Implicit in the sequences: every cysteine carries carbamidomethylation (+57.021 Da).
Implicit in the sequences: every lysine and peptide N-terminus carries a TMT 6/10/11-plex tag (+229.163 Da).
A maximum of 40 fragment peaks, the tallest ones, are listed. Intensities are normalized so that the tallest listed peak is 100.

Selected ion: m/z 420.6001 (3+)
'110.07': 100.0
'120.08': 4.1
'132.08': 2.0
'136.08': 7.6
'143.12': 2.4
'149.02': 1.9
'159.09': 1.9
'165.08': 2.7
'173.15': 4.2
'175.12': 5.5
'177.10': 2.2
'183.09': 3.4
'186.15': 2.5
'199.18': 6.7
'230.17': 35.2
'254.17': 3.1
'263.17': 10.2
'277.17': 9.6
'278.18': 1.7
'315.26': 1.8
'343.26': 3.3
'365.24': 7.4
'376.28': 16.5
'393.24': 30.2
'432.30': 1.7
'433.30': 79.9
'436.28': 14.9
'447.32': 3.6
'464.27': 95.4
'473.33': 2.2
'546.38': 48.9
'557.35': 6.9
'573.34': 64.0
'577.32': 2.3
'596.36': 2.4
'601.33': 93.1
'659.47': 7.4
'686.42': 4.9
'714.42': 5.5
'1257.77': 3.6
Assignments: y1 +K at 376.28, y2 +G at 433.30, y3 +I at 546.38, y4 +L at 659.47, b1 +Y at 393.24, b2 +A at 464.27, b3 +H at 601.33, b4 +L at 714.42, a1 at 365.24, a2 at 436.28, a3 at 573.34, a4 at 686.42, immonium H at 110.07, immonium Y at 136.08, cleaved tag at 230.17
Possible identities:
* YAHLIGK (0.99)
Mods: only the fixed ones
Elemental formula: C54[13C]8H100N12[15N]2O13
Mass error: -1.5 ppm
Matched intensity: 87%
Backbone bonds with an ion: 6 of 6
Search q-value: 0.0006
Protein: Valine--tRNA ligase (valS, Q0K841)
Location: 247-253
Order taken from the database: none

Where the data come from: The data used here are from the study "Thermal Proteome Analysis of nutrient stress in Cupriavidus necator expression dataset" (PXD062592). Sample species: Cupriavidus necator H16. Digestion enzyme: trypsin. The spectra were recorded on Q Exactive. Processing: isotope clusters collapsed and converted to charge 1; other peaks left as measured.